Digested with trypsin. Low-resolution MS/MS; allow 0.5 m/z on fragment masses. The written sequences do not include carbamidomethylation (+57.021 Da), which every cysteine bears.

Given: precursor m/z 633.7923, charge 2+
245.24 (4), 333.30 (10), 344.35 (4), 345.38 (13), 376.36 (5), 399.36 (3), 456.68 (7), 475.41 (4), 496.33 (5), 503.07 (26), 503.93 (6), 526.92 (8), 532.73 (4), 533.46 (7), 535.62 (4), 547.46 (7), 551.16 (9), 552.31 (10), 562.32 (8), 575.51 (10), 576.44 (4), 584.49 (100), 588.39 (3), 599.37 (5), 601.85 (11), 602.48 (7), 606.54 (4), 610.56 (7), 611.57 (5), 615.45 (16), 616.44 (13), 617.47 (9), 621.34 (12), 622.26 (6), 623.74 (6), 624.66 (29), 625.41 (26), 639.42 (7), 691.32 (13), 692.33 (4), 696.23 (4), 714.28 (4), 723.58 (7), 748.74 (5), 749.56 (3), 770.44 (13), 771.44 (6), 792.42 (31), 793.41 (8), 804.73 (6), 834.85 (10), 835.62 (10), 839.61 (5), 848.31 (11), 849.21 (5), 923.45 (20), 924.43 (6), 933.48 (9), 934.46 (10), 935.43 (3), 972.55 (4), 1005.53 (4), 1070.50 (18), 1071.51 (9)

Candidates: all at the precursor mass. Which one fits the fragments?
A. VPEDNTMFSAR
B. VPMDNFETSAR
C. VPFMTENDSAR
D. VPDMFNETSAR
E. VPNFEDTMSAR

(C)

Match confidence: 99%
What each peak is: y3 333.30, y5 562.32, y6 691.32, y7 792.42, y8 923.45, y9 1070.50, y10++ 584.49, b3 344.35, b4 475.41, b8 934.46, y10-H2O++ 575.51, parent-H2O++ 624.66, y6 M+1 692.33, y7 M+1 793.41, y8 M+1 924.43, b8 M+1 935.43, y9 M+1 1071.51